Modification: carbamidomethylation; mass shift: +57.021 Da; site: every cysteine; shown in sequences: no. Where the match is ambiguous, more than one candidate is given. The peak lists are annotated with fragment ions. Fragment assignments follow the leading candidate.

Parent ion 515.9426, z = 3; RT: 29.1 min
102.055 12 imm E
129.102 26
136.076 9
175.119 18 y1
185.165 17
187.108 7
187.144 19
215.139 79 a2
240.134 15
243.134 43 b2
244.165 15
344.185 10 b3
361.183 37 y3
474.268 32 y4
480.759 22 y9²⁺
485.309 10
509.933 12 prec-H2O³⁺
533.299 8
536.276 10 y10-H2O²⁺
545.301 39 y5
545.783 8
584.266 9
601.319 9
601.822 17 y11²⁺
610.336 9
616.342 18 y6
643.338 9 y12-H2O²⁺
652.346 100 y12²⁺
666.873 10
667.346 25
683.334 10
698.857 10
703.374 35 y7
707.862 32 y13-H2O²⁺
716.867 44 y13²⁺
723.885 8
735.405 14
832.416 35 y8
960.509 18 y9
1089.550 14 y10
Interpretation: IETLEKESAALADR, confident
PTMs: none
Formula: C65H112N18O25
Bond coverage: 12 of 13
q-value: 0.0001

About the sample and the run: How were the spectra acquired? On Orbitrap Fusion ETD, using HCD. Source: synthetic peptides.